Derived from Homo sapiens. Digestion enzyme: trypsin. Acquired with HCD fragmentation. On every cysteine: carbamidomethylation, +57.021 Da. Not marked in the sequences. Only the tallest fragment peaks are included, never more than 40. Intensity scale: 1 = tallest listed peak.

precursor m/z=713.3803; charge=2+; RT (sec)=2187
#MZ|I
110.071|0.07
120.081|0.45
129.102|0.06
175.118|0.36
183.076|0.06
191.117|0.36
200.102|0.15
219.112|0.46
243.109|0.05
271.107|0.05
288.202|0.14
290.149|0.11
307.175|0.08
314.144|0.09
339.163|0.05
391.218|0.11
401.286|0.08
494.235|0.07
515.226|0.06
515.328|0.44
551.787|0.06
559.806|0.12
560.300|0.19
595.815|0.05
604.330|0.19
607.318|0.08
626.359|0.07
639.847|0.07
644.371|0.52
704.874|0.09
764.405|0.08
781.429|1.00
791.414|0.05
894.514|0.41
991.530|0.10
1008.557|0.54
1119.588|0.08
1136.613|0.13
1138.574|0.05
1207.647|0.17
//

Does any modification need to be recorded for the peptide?
Yes, list deamidation on Q8.

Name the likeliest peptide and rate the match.
* FAAQNLHQ(+0.98)NLIR (confidence 95%)

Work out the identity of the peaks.
110.071 imm H, 120.081 imm F, 175.118 y1, 191.117 a2, 200.102 AQ internal, 219.112 b2, 243.109 QN internal, 288.202 y2, 290.149 b3, 314.144 AQN internal, 391.218 y6++, 401.286 y3, 494.235 NLHQ(+0.98) internal, 515.226 b5-NH3, 515.328 y4, 560.300 y9-NH3++, 595.815 y10-NH3++, 604.330 y10++, 639.847 y11++, 644.371 y5, 704.874 parent-NH3++, 764.405 y6-NH3, 781.429 y6, 894.514 y7, 991.530 y8-NH3, 1008.557 y8, 1119.588 y9-NH3, 1136.613 y9, 1207.647 y10

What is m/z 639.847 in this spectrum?
The identity of the m/z 639.847 peak is y11++: the last 11 residues (AAQNLHQNLIR), charge 2+.

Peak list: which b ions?
b2 and b3.

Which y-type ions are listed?
y1, y2, y3, y4, y5, y6, y7, y8, y9, y10 and y11.

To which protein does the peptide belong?
Integrin-linked kinase-associated serine/threonine phosphatase 2C (ILKAP, Q9H0C8), residues 162 to 173.